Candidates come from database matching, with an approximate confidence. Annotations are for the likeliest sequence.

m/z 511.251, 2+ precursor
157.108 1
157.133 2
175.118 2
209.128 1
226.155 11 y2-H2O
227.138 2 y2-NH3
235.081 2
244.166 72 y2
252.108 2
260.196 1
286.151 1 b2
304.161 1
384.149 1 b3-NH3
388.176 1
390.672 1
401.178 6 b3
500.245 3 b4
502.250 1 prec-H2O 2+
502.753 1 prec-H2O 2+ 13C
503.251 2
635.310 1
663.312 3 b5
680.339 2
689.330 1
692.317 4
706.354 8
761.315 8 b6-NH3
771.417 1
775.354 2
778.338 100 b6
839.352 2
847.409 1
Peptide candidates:
- REDVYDPK 99%
Mods: none
Elemental formula: C44H68N12O16
Theoretical neutral mass: 1020.4876 Da
Share of listed intensity explained: 84%
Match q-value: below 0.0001
Species: Aquifex aeolicus
Observed mass: 1020.487 Da
Order not fixed by the main ion series: R1-E2, P7-K8

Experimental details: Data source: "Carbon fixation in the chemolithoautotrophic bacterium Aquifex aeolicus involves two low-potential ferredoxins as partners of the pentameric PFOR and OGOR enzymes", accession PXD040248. The specimen is from Aquifex aeolicus. The sample: strain: VF5; material: cells; medium: SME mineral medium with thiosulfate under H2/CO2; time: late exponential phase; extract: total protein extract (5% SDS), S-Trap digestion. The proteins underwent trypsin digestion. MS2 spectra: HCD, acquired on Q Exactive.